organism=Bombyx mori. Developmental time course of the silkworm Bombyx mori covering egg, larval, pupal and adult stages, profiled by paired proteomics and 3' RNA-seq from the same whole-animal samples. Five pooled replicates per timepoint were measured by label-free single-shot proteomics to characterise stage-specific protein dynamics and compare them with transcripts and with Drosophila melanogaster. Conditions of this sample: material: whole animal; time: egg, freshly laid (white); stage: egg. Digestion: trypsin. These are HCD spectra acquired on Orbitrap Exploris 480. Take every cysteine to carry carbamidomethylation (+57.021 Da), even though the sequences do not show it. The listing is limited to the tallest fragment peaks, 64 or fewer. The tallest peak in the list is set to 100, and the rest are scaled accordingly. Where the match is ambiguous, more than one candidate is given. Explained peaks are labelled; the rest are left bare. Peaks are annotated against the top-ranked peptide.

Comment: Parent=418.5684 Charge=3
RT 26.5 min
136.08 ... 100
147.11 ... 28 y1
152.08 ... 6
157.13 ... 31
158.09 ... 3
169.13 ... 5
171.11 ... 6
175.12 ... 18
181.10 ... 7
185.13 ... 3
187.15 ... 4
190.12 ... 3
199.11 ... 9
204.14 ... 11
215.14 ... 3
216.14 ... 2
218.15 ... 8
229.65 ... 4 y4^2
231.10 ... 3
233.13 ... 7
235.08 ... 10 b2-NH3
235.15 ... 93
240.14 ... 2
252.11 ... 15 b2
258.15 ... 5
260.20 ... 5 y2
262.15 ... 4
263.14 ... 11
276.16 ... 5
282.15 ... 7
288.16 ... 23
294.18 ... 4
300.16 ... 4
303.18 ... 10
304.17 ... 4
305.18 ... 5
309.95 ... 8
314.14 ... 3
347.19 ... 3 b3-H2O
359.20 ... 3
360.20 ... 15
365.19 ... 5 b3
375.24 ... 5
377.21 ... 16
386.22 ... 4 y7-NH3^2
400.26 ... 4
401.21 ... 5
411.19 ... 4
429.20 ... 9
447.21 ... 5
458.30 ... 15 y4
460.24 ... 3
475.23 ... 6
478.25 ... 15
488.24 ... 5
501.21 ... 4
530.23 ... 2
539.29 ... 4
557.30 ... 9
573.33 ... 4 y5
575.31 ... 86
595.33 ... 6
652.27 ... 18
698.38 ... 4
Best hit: NHLTSKDPTLK 90%
Theoretical neutral mass: 1252.6776 Da
Precursor mass error: +4.6 ppm
Share of listed intensity explained: 13%
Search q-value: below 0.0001